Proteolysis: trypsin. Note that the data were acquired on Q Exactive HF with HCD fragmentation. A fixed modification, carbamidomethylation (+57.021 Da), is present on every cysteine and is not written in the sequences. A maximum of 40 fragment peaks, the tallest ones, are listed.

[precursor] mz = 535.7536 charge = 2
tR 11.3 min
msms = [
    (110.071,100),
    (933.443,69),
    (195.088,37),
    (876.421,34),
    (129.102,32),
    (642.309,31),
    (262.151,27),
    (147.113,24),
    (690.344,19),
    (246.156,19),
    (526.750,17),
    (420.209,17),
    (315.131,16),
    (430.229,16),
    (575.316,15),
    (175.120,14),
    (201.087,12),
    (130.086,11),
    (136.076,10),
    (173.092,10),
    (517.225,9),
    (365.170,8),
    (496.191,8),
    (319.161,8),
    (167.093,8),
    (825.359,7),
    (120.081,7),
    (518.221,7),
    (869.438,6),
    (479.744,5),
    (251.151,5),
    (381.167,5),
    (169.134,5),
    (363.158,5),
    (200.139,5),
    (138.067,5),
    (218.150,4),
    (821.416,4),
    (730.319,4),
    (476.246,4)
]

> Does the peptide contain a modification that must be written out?
No.

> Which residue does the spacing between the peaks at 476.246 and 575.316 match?
The step is 99.070; valine (V) has residue mass 99.068 and matches it.

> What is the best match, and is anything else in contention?
HGWDVTEAR - confident, 99%

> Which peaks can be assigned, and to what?
y1 +R (175.120) | y2 +A (246.156) | y4 +TE (476.246) | y5 +V (575.316) | y6 +D (690.344) | y7 +W (876.421) | y8 +G (933.443) | b2 +HG (195.088) | b3 +W (381.167) | b4 +D (496.191) | b7 +VTE (825.359) | b3-H2O (363.158) | a2 (167.093) | prec-H2O 2+ (526.750) | Imm-H (110.071)
Likely also present: AENIPDPDAK, charge 2, m/z 535.26; its peaks: y1 (147.113) | b2 (201.087) | y2 (218.150) | b3 (315.131) | y4 (430.229) | y6 (642.309) | y8 (869.438)